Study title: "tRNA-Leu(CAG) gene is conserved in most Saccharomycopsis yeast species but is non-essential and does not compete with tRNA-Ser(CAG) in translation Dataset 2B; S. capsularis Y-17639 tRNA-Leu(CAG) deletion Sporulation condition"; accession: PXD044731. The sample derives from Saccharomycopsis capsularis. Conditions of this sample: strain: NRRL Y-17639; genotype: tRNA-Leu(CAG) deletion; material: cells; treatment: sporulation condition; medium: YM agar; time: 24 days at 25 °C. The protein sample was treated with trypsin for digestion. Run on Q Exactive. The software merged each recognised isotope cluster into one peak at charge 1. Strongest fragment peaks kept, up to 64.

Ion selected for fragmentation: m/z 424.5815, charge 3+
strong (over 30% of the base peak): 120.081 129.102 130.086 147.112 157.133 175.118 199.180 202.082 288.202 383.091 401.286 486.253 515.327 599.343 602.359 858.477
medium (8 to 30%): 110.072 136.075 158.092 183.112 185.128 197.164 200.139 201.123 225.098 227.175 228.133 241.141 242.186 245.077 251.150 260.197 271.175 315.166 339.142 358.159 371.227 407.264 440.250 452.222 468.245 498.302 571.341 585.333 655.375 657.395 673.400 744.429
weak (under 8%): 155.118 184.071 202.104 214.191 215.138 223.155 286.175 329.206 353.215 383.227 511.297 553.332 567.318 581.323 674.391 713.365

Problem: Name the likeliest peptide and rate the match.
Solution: KLEDIASNLLR - 99%

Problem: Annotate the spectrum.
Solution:
int. IA-CO: 157.133
y1-NH3: 158.092
y1: 175.118
int. SN-H2O: 184.071
int. IA: 185.128
int. LL-CO: 199.180
int. NL-CO: 200.139
int. SN: 202.082
a2: 214.191
int. LL: 227.175
int. NL: 228.133
b2: 242.186
int. ED: 245.077
y2-NH3: 271.175
y2: 288.202
int. SNL: 315.166
b3-H2O: 353.215
int. LED: 358.159
b3: 371.227
y3: 401.286
b4-H2O: 468.245
b4: 486.253
y4-NH3: 498.302
y4: 515.327
a5: 571.341
b5-H2O: 581.323
y5-NH3: 585.333
b5: 599.343
y5: 602.359
y6: 673.400

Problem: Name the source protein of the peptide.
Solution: Alpha-1,6-mannosyltransferase (DASC09_002590, A0AAV5QDX9, Saccharomycopsis crataegensis), residues 67 to 77.